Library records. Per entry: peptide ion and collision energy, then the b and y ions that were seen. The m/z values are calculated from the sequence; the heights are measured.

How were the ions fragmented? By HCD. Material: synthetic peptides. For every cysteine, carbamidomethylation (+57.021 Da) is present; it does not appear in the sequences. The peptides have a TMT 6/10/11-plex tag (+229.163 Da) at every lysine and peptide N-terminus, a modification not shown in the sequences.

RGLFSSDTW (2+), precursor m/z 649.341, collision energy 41
205.097 <340> y1,
306.145 <120> y2,
352.226 <60> b4²⁺,
386.271 <110> b1,
395.742 <90> b5²⁺,
439.258 <70> b6²⁺,
443.293 <40> b2,
496.772 <1000> b7²⁺,
547.296 <30> b8²⁺,
556.377 <50> b3,
703.445 <50> b4,
790.477 <60> b5,
877.509 <70> b6,
992.536 <490> b7

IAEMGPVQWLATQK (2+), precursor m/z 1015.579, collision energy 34
343.254 <710> b1,
376.276 <550> y1,
414.291 <460> b2,
504.334 <390> y2,
543.334 <1000> b3,
605.382 <630> y3,
650.385 <10> y9²⁺,
674.374 <660> b4,
676.419 <660> y4,
678.896 <10> y10²⁺,
731.396 <520> b5,
789.503 <420> y5,
828.449 <50> b6,
844.456 <20> y13²⁺,
927.517 <300> b7,
975.582 <400> y6,
1055.576 <410> b8,
1103.641 <230> y7,
1202.709 <40> y8,
1241.655 <210> b9,
1299.762 <250> y9,
1354.739 <200> b10,
1356.784 <400> y10,
1425.776 <130> b11,
1487.824 <170> y11,
1526.824 <50> b12,
1616.867 <80> y12,
1654.882 <30> b13,
1687.904 <120> y13

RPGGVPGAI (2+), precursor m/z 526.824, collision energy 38
132.102 <310> y1,
203.139 <260> y2,
260.160 <100> y3,
299.187 <180> b4²⁺,
348.721 <320> b5²⁺,
357.213 <1000> y4,
386.271 <220> b1,
397.248 <290> b6²⁺,
425.758 <770> b7²⁺,
456.282 <30> y5,
461.277 <610> b8²⁺,
540.346 <10> b3,
597.367 <170> b4,
667.377 <40> y8,
696.435 <560> b5,
850.510 <240> b7,
921.547 <150> b8

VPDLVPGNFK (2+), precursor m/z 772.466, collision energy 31
329.239 <1000> b1,
376.276 <70> y1,
396.234 <20> y5²⁺,
523.344 <60> y2,
541.318 <300> b3,
608.350 <50> y9²⁺,
637.387 <30> y3,
654.402 <150> b4,
694.409 <30> y4,
753.471 <300> b5,
791.461 <920> y5,
890.530 <70> y6,
1003.614 <120> y7,
1118.641 <10> y8,
1215.693 <320> y9